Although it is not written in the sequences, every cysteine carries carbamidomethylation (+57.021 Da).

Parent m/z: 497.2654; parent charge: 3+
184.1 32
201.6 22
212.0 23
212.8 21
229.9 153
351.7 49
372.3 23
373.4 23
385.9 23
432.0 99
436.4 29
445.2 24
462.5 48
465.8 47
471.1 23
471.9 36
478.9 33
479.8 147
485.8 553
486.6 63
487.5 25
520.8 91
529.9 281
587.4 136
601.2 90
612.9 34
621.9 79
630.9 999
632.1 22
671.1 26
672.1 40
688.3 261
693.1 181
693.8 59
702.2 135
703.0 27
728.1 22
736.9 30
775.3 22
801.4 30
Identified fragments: 601.2 = y5, 702.2 = y6 +T, 351.7 = y6 2+, 801.4 = y7 +V, 529.9 = y9 2+ +EK, 587.4 = y10 2+ +D, 630.9 = y11 2+ +S, 688.3 = y12 2+ +D, 229.9 = b2 +ND, 432.0 = b4 +SD, 445.2 = b8 2+, 520.8 = y9-H2O 2+, 212.0 = b2-H2O, 671.1 = b6-H2O
Proposed peptide: NDSDEKVTDLLIK
Confidence in the match: very high
Molecular formula: C63H108N16O25; Calculated monoisotopic mass: 1488.7672 Da; Mass error: +4.8 ppm; Precursor neutral mass: 1488.774 Da; Residues the ladder does not order: E5-K6, D9-K13

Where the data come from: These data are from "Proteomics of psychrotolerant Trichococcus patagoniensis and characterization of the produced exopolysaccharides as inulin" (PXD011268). organism=Trichococcus patagoniensis. Recorded for this sample: strain: DSM 18806T; material: cells; treatment: growth at 0 °C; extract: French press lysate, in-gel tryptic digest; fraction: gel slice c. Protease for the digest: trypsin. Fragment spectra were generated by CID and measured on LTQ Orbitrap. Fragment m/z values are accurate only to about 0.5.